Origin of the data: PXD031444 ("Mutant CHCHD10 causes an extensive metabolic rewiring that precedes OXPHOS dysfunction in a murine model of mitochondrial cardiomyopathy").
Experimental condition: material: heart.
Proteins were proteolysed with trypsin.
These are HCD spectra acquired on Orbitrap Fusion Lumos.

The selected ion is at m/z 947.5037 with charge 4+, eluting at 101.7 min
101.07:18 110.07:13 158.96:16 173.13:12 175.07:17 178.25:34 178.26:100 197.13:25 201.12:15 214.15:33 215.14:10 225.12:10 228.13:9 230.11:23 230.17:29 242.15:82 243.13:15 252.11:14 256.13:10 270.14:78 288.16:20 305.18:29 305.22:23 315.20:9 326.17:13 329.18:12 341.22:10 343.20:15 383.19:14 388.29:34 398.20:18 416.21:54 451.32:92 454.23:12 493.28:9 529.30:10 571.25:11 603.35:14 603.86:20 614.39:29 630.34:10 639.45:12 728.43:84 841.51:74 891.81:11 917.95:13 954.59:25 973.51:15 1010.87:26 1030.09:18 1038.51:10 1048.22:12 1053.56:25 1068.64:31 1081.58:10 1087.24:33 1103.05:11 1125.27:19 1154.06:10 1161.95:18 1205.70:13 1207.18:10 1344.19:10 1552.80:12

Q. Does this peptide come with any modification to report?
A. Yes. On the peptide: a TMTpro tag on K17 and a TMTpro tag on K27.

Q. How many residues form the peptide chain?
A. Number of residues: 27.

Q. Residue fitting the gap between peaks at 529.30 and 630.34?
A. The gap amounts to 101.04; the matching residue is threonine (T) at residue mass 101.05.

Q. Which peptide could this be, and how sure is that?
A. SSIQITGALEDQMNQLK[TMTpro]QYEHNIINYK[TMTpro]
Conf.: secure, 99%
Runners-up: none

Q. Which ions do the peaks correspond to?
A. y1 at 451.32 | y3 at 728.43 | internal GAL at 242.15 | b3-H2O at 270.14 | y4 at 841.51 | b4 at 416.21 | y6 at 1068.64 | y2 at 614.39 | y5 at 954.59 | cleaved tag at 305.22 | internal TGA at 230.11 | b3 at 288.16 | y7++ M+1 at 603.86 | immonium Q at 101.07 | b4-H2O at 398.20 | b2 at 175.07 | internal QIT at 343.20 | y7++ at 603.35 | immonium H at 110.07 | y7 at 1205.70 | internal SIQ at 329.18 | y14++ at 1207.18 | b17++ at 1081.58 | b5 at 529.30 | internal NII at 341.22 | b6 at 630.34